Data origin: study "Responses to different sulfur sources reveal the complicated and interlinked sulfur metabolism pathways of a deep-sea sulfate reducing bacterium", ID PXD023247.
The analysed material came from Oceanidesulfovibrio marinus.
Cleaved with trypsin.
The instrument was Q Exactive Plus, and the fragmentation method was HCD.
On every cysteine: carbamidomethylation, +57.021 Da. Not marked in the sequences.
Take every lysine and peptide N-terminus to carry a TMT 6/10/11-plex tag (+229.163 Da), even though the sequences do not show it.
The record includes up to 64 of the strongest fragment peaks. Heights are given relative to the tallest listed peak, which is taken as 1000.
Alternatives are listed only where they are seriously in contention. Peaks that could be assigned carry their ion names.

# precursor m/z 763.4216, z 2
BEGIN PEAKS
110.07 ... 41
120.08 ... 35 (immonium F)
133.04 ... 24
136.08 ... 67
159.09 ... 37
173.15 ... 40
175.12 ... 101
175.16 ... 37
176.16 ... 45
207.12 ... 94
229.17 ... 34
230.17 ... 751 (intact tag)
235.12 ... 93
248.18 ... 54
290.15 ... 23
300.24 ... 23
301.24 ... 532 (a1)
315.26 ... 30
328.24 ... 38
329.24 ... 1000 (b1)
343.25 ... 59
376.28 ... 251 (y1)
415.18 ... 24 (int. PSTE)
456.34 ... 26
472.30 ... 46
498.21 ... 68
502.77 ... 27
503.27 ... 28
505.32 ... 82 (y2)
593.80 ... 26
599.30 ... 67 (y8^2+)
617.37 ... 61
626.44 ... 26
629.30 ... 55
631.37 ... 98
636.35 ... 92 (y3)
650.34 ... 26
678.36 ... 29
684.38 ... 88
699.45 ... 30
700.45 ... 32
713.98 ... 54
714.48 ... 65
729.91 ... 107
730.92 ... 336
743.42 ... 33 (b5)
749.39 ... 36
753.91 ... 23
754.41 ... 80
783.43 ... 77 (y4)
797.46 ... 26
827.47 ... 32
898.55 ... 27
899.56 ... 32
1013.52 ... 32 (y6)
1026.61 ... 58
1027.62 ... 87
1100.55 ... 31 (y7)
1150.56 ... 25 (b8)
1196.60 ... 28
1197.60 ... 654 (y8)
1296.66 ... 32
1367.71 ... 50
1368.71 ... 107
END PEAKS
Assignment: VPSTEFMEK
Estimated confidence: 0.99
Precursor error: +1.5 ppm
Matched intensity: 58%
Cleavages seen: 7 of 8
Protein: Flavin reductase family protein (DQK91_03870, A0A6P1ZL31)
Termini: one end was not made by the enzyme
Order not shown by the fragments: T4-E5